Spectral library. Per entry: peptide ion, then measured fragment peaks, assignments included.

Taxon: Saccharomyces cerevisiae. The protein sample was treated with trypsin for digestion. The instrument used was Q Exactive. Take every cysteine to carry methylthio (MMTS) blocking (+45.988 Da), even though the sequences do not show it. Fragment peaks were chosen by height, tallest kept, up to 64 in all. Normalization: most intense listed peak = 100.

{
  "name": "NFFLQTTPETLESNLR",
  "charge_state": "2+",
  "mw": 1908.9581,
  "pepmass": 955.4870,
  "moz": [136.075, 175.118, 207.111, 233.163, 234.123, 235.106, 261.159, 262.118, 292.127, 295.142, 350.150, 363.164, 391.177, 392.156, 403.228, 409.186, 489.275, 522.268, 530.237, 618.317, 693.300, 830.452, 831.444, 918.502, 1016.507, 1017.530, 1058.542, 1087.547, 1159.593, 1200.632, 1260.640, 1327.704, 1328.680, 1363.702, 1370.686, 1371.668, 1372.667, 1388.699, 1421.719, 1477.751, 1501.783, 1548.782, 1549.765, 1648.860],
  "relInt": [6, 20, 3, 3, 27, 6, 3, 31, 19, 4, 4, 5, 3, 3, 6, 78, 12, 10, 5, 5, 4, 13, 4, 5, 20, 5, 100, 37, 31, 19, 50, 11, 4, 12, 6, 12, 13, 33, 12, 25, 21, 18, 11, 4],
  "label": ["", "y1", "", "FL-CO internal", "a2", "", "FL internal", "b2", "", "FF internal", "", "", "b3-H2O", "b3-NH3", "", "b3", "y4", "b4", "", "y5", "", "", "", "", "", "", "y9", "", "y10", "", "y11", "", "", "", "y12-H2O", "y12-NH3", "y12-NH3 iso1", "y12", "", "", "y13", "", "", "y14"]
}
How sure: 0.99

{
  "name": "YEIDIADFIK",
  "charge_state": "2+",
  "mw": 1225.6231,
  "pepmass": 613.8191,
  "moz": [86.097, 91.055, 97.065, 101.071, 102.055, 110.071, 119.049, 120.081, 123.042, 129.102, 130.086, 136.076, 143.118, 147.044, 147.113, 157.133, 173.129, 175.119, 183.112, 185.128, 187.144, 197.128, 200.139, 201.123, 202.086, 215.139, 220.097, 227.176, 229.118, 233.165, 247.107, 249.122, 252.157, 260.196, 263.102, 265.118, 293.113, 300.155, 331.165, 334.139, 340.147, 342.202, 376.190, 385.180, 407.267, 415.180, 419.228, 424.254, 447.225, 449.162, 521.224, 522.291, 528.265, 534.256, 562.251, 593.327, 621.350, 675.334, 706.412, 821.440, 823.430, 934.524, 1046.552, 1063.553],
  "relInt": [51, 4, 1, 1, 6, 2, 2, 13, 2, 10, 5, 100, 1, 1, 9, 5, 2, 2, 2, 1, 2, 2, 2, 6, 8, 4, 1, 1, 8, 4, 2, 1, 10, 6, 2, 73, 51, 6, 1, 6, 1, 2, 2, 5, 12, 8, 4, 2, 5, 1, 4, 10, 2, 5, 10, 14, 2, 7, 17, 31, 1, 30, 1, 5],
  "label": ["imm. L/I", "", "", "", "imm. E", "", "", "imm. F", "", "y1-H2O", "y1-NH3", "imm. Y", "", "", "y1", "IA-CO internal", "", "", "", "IA internal", "", "", "", "ID-CO internal", "", "", "", "", "ID internal", "", "", "", "", "y2", "DF internal", "a2", "b2", "DIA internal", "", "ADF internal", "", "IDI internal", "", "", "y3", "DIAD internal", "", "", "IADF internal", "", "b4", "y4", "", "", "", "y5", "", "", "y6", "y7", "", "y8", "", ""]
}
How sure: 0.99